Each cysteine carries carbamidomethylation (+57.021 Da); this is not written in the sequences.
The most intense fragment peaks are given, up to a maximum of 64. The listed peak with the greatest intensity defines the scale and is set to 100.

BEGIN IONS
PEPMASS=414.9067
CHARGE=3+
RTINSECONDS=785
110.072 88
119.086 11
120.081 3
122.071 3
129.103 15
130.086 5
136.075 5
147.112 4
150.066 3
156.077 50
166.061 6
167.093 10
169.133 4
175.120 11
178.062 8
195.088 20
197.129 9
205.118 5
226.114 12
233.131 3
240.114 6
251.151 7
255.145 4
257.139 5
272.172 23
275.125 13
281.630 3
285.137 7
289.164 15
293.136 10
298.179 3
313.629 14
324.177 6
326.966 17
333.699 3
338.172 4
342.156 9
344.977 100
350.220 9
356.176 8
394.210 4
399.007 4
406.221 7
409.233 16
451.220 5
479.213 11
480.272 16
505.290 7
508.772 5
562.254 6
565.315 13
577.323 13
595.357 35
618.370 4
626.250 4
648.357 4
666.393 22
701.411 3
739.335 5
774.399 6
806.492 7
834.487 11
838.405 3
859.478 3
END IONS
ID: LLRPDAPAHPR 0.99
Modified residues: none; Formula: C55H91N19O14; Mass error: -0.8 ppm; Explained intensity: 39%; Backbone bonds with an ion: 8 of 10; Neutral mass: 1241.698 Da
Matched peaks:
imm H: 110.072
b5+: 595.357
y2+: 272.172
b6+: 666.393
y3+: 409.233
y4+: 480.272
y5++: 289.164
y10++: 565.315
y5+: 577.323
y1+: 175.120
b8+: 834.487
a8+: 806.492
y9++: 508.772
y3++: 205.118
y2-NH3+: 255.145
y6+: 648.357
b5++: 298.179
b6++: 333.699

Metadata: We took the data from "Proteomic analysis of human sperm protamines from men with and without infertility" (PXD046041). The sample comes from Homo sapiens. Sample details: material: sperm; extract: acid-extracted protamines, gel bands of protamine 1 and 2. Protein cleavage by trypsin. Instrument = Orbitrap Fusion Lumos.